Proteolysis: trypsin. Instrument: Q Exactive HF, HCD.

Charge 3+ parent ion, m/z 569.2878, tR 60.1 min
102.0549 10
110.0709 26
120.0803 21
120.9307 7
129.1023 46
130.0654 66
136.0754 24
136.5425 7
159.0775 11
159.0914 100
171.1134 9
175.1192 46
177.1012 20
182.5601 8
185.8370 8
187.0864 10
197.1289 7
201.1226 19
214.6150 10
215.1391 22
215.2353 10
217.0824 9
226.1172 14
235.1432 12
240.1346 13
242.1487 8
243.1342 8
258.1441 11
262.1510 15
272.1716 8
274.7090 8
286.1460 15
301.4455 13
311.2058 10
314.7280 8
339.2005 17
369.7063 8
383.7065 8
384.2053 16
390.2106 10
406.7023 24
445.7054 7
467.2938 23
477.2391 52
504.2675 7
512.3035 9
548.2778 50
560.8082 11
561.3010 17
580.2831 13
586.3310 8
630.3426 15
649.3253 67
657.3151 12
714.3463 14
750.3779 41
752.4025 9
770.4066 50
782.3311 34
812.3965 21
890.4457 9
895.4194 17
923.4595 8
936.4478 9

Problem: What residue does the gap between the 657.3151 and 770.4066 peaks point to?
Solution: Gap: 113.0915 | Match: leucine or isoleucine (L/I) | Residue mass: 113.0841

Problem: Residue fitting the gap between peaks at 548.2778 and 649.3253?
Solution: The match is threonine (T): gap 101.0475, residue mass 101.0477.

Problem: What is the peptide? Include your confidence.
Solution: SSEKPAGLWTTASSQR
Confidence: very strong, 99%

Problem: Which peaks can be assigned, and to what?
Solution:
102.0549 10 immonium E
110.0709 26 unassigned
120.0803 21 unassigned
120.9307 7 unassigned
129.1023 46 unassigned
130.0654 66 unassigned
136.0754 24 unassigned
136.5425 7 unassigned
159.0775 11 unassigned
159.0914 100 immonium W
171.1134 9 unassigned
175.1192 46 y1
177.1012 20 unassigned
182.5601 8 unassigned
185.8370 8 unassigned
187.0864 10 unassigned
197.1289 7 unassigned
201.1226 19 unassigned
214.6150 10 unassigned
215.1391 22 unassigned
215.2353 10 unassigned
217.0824 9 unassigned
226.1172 14 int(PAG)
235.1432 12 unassigned
240.1346 13 unassigned
242.1487 8 int(AGL)
243.1342 8 unassigned
258.1441 11 unassigned
262.1510 15 unassigned
272.1716 8 unassigned
274.7090 8 unassigned
286.1460 15 y2-NH3
301.4455 13 unassigned
311.2058 10 unassigned
314.7280 8 unassigned
339.2005 17 int(PAGL)
369.7063 8 unassigned
383.7065 8 unassigned
384.2053 16 unassigned
390.2106 10 y3
406.7023 24 unassigned
445.7054 7 unassigned
467.2938 23 unassigned
477.2391 52 y4
504.2675 7 unassigned
512.3035 9 unassigned
548.2778 50 y5
560.8082 11 unassigned
561.3010 17 unassigned
580.2831 13 unassigned
586.3310 8 unassigned
630.3426 15 unassigned
649.3253 67 y6
657.3151 12 b7
714.3463 14 unassigned
750.3779 41 y7
752.4025 9 b8-H2O
770.4066 50 b8
782.3311 34 unassigned
812.3965 21 unassigned
890.4457 9 unassigned
895.4194 17 unassigned
923.4595 8 unassigned
936.4478 9 y8

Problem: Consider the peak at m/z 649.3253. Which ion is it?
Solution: The ion at m/z 649.3253 is y6, corresponding to the last 6 residues (TASSQR), charge 1+.